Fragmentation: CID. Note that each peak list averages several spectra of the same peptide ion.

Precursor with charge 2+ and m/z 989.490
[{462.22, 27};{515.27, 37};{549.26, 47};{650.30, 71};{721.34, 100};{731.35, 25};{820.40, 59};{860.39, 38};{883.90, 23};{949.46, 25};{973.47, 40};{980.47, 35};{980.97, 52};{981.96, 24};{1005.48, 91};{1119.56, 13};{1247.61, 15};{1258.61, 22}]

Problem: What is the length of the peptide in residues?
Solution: The peptide is 19 residues long.

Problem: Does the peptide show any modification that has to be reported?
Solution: Yes, deamidation on N16.

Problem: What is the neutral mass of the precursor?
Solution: That works out to 1976.965 Da: (m/z − 1.00728) × 2.

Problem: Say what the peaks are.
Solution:
ion	m/z
y7	721.34
y10	1005.48
y6	650.30
y8	820.40
p-NH3++	980.97
y5	549.26
b9	973.47
b8	860.39
b5	515.27
p-H2O++	980.47
y4	462.22
b7	731.35
y12	1247.61

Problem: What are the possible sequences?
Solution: VLSSQSEELGQVATSN(+0.98)ATR
Assignment confidence: very high